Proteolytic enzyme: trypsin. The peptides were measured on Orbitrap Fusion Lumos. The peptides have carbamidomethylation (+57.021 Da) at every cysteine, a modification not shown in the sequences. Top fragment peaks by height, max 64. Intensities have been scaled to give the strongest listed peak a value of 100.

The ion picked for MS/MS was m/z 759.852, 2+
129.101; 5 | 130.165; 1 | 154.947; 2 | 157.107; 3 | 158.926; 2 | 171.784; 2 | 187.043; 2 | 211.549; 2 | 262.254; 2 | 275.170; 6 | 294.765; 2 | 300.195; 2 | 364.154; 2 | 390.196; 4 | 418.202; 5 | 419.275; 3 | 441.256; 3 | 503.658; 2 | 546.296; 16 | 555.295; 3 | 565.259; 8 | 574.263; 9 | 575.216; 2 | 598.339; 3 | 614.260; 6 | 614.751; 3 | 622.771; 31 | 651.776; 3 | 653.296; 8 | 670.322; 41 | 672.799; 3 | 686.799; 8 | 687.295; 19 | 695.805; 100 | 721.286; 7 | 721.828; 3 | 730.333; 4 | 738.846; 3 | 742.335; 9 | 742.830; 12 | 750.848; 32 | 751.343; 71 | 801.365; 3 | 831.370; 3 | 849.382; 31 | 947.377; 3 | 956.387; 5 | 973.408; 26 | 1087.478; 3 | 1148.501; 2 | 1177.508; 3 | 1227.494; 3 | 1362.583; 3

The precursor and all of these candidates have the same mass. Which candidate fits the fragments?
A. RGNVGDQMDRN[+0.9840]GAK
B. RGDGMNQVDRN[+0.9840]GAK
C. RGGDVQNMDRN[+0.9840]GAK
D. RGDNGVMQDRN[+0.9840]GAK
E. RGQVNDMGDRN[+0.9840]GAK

Option E, RGQVNDMGDRN[+0.9840]GAK.

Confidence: 99%
Annotation: y3 +GAK = 275.170 | y4 +N[+0.9840] = 390.196 | y5 +R = 546.296 | y8 +MGD = 849.382 | y11 +VND = 1177.508 | y12^2 +Q = 653.296 | y13 +G = 1362.583 | b4 = 441.256 | b5 +N = 555.295 | b6 +D = 670.322 | b7 +M = 801.365 | b9 +GD = 973.408 | b10^2 +R = 565.259 | b11^2 +N[+0.9840] = 622.771 | b13^2 +GA = 686.799 | y1-H2O = 129.101 | y8-H2O = 831.370 | y9-NH3 = 947.377 | y13-H2O^2 = 672.799 | b9-NH3 = 956.387 | b11-NH3^2 = 614.260 | precursor-H2O^2 = 750.848 | precursor-NH3^2 = 751.343